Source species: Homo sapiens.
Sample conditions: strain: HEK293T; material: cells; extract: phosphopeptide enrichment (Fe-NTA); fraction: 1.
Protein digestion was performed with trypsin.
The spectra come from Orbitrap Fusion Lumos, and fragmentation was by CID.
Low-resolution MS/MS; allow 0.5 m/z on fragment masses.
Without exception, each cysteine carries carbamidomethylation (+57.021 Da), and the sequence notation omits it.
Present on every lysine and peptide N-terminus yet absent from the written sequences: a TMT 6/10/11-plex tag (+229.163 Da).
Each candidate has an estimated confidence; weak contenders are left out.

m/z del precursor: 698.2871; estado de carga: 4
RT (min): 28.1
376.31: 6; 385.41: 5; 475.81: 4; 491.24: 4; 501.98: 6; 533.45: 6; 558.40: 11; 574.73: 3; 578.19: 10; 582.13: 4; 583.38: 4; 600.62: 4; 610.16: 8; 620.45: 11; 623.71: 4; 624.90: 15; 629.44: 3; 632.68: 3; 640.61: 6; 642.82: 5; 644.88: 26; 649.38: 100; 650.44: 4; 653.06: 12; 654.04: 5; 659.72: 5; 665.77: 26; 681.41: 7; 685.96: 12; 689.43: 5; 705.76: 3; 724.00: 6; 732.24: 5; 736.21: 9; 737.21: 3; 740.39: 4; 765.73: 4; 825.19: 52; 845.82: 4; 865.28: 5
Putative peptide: QRGS(ph)ET(ph)DT(ph)DSEIHESASDK 55%; else QRGS(ph)ET(ph)DTDS(ph)EIHESASDK 40%
Localization is not certain.
Source protein: Protein PRRC2C (PRRC2C, Q9Y520)
Measured neutral mass: 2789.119 Da
Peak annotations (top candidate):
b6-H3PO4²⁺ 475.81
y2 491.24
y8²⁺ 558.40
y3 578.19
b13-H3PO4³⁺ 610.16
b8-H3PO4²⁺ 623.71
y4 649.38
y4 M+1 650.44
b14-H3PO4³⁺ 653.06
b9-H3PO4²⁺ 681.41
y5 736.21
y5 M+1 737.21
b12-H3PO4²⁺ 845.82
y6 865.28